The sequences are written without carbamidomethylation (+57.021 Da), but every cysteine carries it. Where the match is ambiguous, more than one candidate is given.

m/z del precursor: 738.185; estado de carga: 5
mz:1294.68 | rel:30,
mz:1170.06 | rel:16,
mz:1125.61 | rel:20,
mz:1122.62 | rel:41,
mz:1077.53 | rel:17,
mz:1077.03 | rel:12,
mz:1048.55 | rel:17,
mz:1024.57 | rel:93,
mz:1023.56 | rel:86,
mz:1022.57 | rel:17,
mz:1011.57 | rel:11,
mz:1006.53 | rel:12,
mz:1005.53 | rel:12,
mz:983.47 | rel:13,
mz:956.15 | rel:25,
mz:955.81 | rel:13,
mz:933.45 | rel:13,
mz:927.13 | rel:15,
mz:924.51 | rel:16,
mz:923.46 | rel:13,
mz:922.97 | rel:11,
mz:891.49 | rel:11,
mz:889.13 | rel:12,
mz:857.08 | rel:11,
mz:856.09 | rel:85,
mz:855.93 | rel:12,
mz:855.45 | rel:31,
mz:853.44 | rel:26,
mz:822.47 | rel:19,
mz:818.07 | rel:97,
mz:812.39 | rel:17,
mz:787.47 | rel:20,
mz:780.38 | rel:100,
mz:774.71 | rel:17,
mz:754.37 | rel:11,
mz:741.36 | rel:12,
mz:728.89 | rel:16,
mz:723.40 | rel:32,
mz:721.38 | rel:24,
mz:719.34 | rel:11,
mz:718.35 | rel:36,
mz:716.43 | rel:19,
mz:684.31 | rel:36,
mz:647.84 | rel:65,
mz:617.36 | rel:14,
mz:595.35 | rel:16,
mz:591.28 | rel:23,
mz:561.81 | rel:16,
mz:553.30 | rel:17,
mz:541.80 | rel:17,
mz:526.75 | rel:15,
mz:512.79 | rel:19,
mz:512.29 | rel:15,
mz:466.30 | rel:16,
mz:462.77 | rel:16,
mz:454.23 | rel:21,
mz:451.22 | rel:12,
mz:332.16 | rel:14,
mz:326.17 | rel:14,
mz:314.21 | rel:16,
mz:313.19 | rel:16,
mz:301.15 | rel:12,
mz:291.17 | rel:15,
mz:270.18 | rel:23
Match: IGVPVEQVSNVIIWGNHSSTQFPDASHAVVNLSGK
How sure: almost certain, 99%
Other possibilities: n/a
Mods: none
Formula: C164H256N46O51
Explained intensity: 64%
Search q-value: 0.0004
Organism: Psylliodes chrysocephalus
Fragment annotation:
- b3+, 270.18
- y3+, 291.17
- int. VSN, 301.15
- int. VVN, 313.19
- int. PVE, 326.17
- int. PVEQ, 454.23
- y9++, 462.77
- b5+, 466.30
- y11++, 541.80
- int. PVEQV, 553.30
- b6+, 595.35
- y6+, 617.36
- y13++, 647.84
- y7+, 716.43
- y21+++, 718.35
- y14++, 721.38
- b7+, 723.40
- y22+++, 780.38
- y8+, 787.47
- y23+++, 818.07
- b8+, 822.47
- b9-H2O+, 891.49
- y18++, 922.97
- y27+++, 955.81
- y27+++ iso1, 956.15
- b10-H2O+, 1005.53
- b10-NH3+, 1006.53
- y10+, 1011.57
- b10+, 1023.56
- b10+ iso1, 1024.57
- y21++, 1077.03
- y21++ iso1, 1077.53
- b11+, 1122.62
- y22++, 1170.06
- y13+, 1294.68

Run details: The biological source of the sample is Psylliodes chrysocephalus. Experimental condition: material: whole body, adult females (pool of 4). Proteins were cut into peptides with trypsin. The instrument in this experiment was Q Exactive; ions were fragmented by HCD.